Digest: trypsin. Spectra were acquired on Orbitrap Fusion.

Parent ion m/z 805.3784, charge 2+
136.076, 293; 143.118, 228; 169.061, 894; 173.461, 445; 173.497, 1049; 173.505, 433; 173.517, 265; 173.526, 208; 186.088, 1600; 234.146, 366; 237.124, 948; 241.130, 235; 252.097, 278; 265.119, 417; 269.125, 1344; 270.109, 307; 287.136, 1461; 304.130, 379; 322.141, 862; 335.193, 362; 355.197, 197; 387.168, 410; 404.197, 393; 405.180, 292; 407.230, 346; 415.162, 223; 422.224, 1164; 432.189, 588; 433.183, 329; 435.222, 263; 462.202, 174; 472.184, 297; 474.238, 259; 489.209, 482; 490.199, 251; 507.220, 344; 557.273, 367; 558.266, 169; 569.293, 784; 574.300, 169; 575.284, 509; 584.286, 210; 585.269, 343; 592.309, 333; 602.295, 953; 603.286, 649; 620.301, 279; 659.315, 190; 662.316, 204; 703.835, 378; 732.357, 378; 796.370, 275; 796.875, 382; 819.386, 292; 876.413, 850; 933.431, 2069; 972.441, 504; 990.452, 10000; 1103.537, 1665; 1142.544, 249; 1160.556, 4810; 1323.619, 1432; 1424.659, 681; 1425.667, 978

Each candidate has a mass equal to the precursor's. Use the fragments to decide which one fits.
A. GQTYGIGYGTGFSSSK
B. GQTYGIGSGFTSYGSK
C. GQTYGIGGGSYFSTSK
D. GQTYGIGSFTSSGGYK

GQTYGIGGGSYFSTSK, choice C.

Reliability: near certain, 99%
Fragment annotation:
immonium Y: 136.076
b2-NH3: 169.061
b2: 186.088
y2: 234.146
internal-TY-CO: 237.124
internal-TY: 265.119
b3-H2O: 269.125
b3-NH3: 270.109
b3: 287.136
internal-TYG-H2O: 304.130
internal-TYG: 322.141
y3: 335.193
y4: 422.224
b4-H2O: 432.189
internal-TYGI: 435.222
b5-H2O: 489.209
b5-NH3: 490.199
b5: 507.220
y5: 569.293
a6: 592.309
b6-H2O: 602.295
b6: 620.301
b7-H2O: 659.315
y13(2+): 662.316
y14-H2O(2+): 703.835
y6: 732.357
precursor-H2O(2+): 796.370
precursor-H2O(2+) iso1: 796.875
y7: 819.386
y8: 876.413
y9: 933.431
y10-H2O: 972.441
y10: 990.452
y11: 1103.537
y12-H2O: 1142.544
y12: 1160.556
y13: 1323.619
y14: 1424.659
y14 iso1: 1425.667